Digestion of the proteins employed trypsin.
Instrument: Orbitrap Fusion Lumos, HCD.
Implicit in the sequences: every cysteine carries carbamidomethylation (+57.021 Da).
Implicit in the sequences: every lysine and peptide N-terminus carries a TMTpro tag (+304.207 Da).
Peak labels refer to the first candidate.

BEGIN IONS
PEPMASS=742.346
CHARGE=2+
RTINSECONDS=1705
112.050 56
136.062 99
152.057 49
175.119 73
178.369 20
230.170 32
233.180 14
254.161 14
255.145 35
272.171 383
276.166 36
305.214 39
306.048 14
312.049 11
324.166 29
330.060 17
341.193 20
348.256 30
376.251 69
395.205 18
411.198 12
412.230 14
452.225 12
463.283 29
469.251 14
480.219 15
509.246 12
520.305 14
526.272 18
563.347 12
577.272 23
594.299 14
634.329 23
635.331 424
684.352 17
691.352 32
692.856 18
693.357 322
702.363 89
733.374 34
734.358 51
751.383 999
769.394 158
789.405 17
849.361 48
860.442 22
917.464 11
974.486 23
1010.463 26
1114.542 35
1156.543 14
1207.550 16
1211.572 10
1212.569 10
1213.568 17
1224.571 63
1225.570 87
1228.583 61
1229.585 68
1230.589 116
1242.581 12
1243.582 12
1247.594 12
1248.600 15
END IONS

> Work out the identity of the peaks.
{"y1": 175.119, "y2-H2O": 254.161, "y2-NH3": 255.145, "y2": 272.171, "whole tag": 305.214, "y3-H3PO4": 341.193, "a1": 348.256, "b1": 376.251, "PGAGGA internal": 411.198, "y4-H3PO4": 412.230, "b2": 463.283, "y5-H3PO4": 469.251, "b3": 520.305, "y6-H3PO4": 526.272, "b4": 635.331, "parent-H3PO4^2+": 693.357, "y9-H3PO4": 751.383, "b6": 789.405, "y9": 849.361, "b7": 860.442, "b8": 917.464, "b9": 974.486, "y12-H3PO4": 1010.463, "b11-H3PO4": 1114.542}

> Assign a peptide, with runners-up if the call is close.
ASGDPGAGGAS(+79.97)PR
Match probability: 0.99
Not ruled out: nothing close

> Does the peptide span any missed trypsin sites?
Count: 0.

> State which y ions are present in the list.
y1, y2 and y9.